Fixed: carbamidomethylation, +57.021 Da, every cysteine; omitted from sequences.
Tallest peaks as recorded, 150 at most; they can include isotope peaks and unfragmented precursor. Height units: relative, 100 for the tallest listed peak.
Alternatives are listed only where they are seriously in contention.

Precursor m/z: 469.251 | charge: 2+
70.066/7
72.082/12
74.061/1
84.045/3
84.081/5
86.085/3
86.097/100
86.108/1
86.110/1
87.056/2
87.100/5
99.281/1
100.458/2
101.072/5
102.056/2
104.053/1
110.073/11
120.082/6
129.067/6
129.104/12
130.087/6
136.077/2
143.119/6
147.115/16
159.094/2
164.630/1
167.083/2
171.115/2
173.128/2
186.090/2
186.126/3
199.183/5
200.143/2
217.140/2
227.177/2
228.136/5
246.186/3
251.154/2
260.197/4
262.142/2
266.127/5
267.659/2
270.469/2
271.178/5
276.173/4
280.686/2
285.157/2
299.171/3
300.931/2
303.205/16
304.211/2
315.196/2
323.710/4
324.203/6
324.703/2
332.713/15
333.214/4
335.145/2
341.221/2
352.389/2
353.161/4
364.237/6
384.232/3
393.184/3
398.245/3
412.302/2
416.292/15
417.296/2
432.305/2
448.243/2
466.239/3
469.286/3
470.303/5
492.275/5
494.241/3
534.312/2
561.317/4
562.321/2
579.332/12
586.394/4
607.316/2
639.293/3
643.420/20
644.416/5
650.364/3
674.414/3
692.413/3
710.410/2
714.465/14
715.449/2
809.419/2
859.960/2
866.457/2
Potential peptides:
- AGGLFVMDK - 0.85
Monoisotopic mass: 936.4739 Da; Observed mass: 936.487 Da; Termini: one end was not made by the enzyme; Order not fixed by the main ion series: F5-V6
Matched peaks: 72.082 V immonium | 84.081 K-NH3 immonium | 86.097 L/I immonium | 101.072 a2 | 104.053 M immonium | 120.082 F immonium | 129.067 b2 | 129.104 y1-H2O | 130.087 y1-NH3 | 147.115 y1 | 186.090 b3 | 228.136 internal GGL | 262.142 y2 | 271.178 a4 | 299.171 b4 | 393.184 y3 | 809.419 y7 | 866.457 y8

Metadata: The biological source of the sample is Homo sapiens. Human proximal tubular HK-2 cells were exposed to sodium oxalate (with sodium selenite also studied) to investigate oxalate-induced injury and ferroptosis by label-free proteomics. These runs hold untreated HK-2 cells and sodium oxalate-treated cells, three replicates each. Recorded for this sample: strain: HK-2; material: cells; treatment: sodium oxalate. Cleavage enzyme: trypsin. MS2 spectra: HCD, acquired on Q Exactive.